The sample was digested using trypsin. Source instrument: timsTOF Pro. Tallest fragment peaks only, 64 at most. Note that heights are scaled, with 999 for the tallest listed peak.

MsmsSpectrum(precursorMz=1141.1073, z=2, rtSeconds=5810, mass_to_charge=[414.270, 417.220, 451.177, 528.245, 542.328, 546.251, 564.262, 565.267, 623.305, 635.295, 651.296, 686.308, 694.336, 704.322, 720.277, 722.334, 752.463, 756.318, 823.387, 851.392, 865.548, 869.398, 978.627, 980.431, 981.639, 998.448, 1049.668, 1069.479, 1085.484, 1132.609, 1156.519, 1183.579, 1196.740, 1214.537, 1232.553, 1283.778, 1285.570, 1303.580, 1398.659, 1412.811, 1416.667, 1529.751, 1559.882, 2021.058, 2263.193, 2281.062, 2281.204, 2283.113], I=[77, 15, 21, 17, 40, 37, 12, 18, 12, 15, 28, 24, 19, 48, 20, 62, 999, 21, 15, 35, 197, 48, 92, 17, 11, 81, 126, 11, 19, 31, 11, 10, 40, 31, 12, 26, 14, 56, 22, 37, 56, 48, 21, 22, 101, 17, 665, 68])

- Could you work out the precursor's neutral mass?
  Multiplying (m/z − 1.00728) by 2 gives a neutral mass of 2280.200 Da.

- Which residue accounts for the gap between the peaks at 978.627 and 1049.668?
  The gap comes to 71.041. The residue that fits is alanine (A), residue mass 71.037.

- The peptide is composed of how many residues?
  Its length is 21 residues.

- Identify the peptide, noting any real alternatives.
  {"IFSSESAFESFALIPLQGPLK": "99%"}

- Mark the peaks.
  414.27  y4
542.33  y5
752.46  y7
865.55  y8
978.63  y9
1049.67  y10
1196.74  y11
1283.78  y12
1412.81  y13
1559.88  y14
2021.06  y19
564.26  b5
651.30  b6
722.33  b7
869.40  b8
998.45  b9
1085.48  b10
1232.55  b11
1303.58  b12
1416.67  b13
1529.75  b14
546.25  b5-H2O
704.32  b7-H2O
851.39  b8-H2O
980.43  b9-H2O
1214.54  b11-H2O
1285.57  b12-H2O
1398.66  b13-H2O
623.31  a6
694.34  a7
2281.20  precursor

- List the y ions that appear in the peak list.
  y4, y5, y7, y8, y9, y10, y11, y12, y13, y14 and y19.

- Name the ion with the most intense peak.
  The ion y7 gives the peak at m/z 752.463; it corresponds to the last 7 residues (PLQGPLK), charge 1+.